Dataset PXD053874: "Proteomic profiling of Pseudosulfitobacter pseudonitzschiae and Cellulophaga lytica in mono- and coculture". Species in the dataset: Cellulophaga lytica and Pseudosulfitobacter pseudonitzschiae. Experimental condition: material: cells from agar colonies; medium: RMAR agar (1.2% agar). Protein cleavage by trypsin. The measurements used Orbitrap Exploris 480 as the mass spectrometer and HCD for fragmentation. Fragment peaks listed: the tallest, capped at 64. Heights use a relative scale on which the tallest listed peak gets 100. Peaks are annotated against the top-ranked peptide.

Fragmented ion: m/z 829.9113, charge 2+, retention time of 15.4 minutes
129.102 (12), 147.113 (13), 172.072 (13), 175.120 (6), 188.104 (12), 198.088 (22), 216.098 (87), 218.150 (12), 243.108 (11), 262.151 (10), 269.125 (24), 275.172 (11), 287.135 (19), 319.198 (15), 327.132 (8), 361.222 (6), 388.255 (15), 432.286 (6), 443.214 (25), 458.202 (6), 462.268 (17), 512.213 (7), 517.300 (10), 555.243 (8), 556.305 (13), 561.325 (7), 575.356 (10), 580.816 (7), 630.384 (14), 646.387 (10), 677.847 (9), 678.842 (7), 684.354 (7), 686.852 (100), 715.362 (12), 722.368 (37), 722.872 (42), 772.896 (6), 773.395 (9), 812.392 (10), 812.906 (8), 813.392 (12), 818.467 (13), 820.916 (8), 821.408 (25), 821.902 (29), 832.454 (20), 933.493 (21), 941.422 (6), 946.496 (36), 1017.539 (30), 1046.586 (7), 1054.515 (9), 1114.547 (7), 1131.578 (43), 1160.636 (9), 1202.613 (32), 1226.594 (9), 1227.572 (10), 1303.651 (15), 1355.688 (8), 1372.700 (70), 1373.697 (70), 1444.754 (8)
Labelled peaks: 129.10 is y1-H2O, 147.11 is y1, 188.10 is a2, 198.09 is b2-H2O, 216.10 is b2, 218.15 is y2, 269.13 is b3-H2O, 287.14 is b3, 319.20 is y3, 327.13 is int(PDN), 432.29 is y4, 555.24 is int(PDNID), 561.33 is y5, 580.82 is y10²⁺, 677.85 is y12-H2O²⁺, 686.85 is y12²⁺, 722.37 is y13²⁺, 722.87 is y13²⁺+i, 772.90 is y14²⁺, 773.40 is y14²⁺+i, 818.47 is y7, 820.92 is p-H2O²⁺, 821.41 is p-NH3²⁺, 821.90 is p-NH3²⁺+i, 933.49 is y8, 1046.59 is y9, 1160.64 is y10, 1227.57 is b11, 1355.69 is y12-NH3, 1372.70 is y12, 1373.70 is y12+i
Sequence: NTAPDNIDKEEITAK (good)
PTMs: none; Matched intensity: 61%; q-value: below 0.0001; Protein match: (P)ppGpp synthetase I, SpoT/RelA (Celly_0277, F0RH74); Position in protein: 572-586; Organism: Cellulophaga lytica